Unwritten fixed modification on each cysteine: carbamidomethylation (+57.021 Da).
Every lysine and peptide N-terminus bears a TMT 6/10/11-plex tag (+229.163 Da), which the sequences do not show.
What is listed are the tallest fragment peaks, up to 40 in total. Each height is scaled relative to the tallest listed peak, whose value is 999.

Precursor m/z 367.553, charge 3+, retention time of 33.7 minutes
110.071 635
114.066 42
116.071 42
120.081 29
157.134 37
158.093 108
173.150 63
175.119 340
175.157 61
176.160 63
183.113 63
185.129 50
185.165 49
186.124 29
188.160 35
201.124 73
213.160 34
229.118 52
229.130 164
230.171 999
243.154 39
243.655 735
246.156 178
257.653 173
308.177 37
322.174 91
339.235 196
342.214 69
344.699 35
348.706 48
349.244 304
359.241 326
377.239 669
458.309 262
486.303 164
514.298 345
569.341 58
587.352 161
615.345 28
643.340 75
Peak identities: 175.119 [y1]; 246.156 [y2]; 359.241 [y3]; 458.309 [y4]; 587.352 [y5]; 377.239 [b1]; 514.298 [b2]; 257.653 [b2(2+)]; 643.340 [b3]; 322.174 [b3(2+)]; 158.093 [y1-17]; 229.130 [y2-17]; 342.214 [y3-17]; 569.341 [y5-18]; 349.244 [a1]; 486.303 [a2]; 615.345 [a3]; 157.134 [int(LA-28)]; 185.129 [int(LA)]; 185.165 [int(VL-28)]; 201.124 [int(EV-28)]; 213.160 [int(VL)]; 229.118 [int(EV)]; 110.071 [imm. H]; 120.081 [imm. F]; 230.171 [tag ion]
Interpretation: FHEVLAR - 90% or FHEVIAR - 5%
These differ only by I and L, which have the same mass.
Elemental formula: C48[13C]4H82N13[15N]O12
Monoisotopic mass: 1099.6341 Da
Intensity explained: 79%
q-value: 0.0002
Neutral mass: 1099.637 Da
Order not fixed by the main ion series: none

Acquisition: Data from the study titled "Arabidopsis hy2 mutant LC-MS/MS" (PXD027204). The analysed material came from Arabidopsis thaliana. Experimental condition: strain: Col-4; material: seedlings; genotype: wild type; medium: half-strength Murashige and Skoog, 1% sucrose, agar; fraction: 5. The protease here was trypsin. Instrument used: Orbitrap Fusion Lumos. Fragmentation used: HCD.